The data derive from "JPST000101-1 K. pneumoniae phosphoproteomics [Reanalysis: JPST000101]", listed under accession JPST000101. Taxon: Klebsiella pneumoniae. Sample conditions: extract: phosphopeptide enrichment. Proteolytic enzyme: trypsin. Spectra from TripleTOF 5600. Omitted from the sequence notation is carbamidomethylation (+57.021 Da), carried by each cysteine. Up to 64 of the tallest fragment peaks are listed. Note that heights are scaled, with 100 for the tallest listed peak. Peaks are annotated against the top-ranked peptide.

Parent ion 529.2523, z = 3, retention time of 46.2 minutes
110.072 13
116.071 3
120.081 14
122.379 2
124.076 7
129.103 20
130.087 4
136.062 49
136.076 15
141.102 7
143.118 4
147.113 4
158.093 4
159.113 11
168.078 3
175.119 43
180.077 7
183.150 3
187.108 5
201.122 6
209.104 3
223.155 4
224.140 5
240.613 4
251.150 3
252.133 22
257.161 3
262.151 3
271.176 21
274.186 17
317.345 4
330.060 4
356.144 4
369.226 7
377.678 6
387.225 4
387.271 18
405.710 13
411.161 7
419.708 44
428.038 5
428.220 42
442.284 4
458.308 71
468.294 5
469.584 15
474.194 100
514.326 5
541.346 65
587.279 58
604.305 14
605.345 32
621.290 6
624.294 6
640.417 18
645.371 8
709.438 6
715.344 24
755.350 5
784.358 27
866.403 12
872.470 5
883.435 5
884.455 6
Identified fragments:
- 158.09: y1-NH3+
- 175.12: y1+
- 257.16: y2-NH3+
- 274.19: y2+
- 387.23: y7-H3PO4++
- 387.27: y3+
- 458.31: y4+
- 474.19: b4+
- 541.35: y5-CH4SO+
- 587.28: b5+
- 605.35: y5+
- 640.42: y6-CH4SO+
- 715.34: b6+
- 784.36: b7-H3PO4+
- 883.44: b8-H3PO4+
Assignment: SRDDLQS[+79.9663]VM[+15.9949]ALVR, 99%
Modified residues: phosphorylation on S7 and oxidation on M9
Chemical formula: C61H109N20O25PS
Matched intensity: 51%
Bond coverage: 8 of 12
Protein match: Nucleotide-binding protein KPN78578_03700 (KPN78578_03700, A6T5G0)
Position in protein: 136-148
Precursor neutral mass: 1584.735 Da
Order taken from the database: S1-D4, S7-V8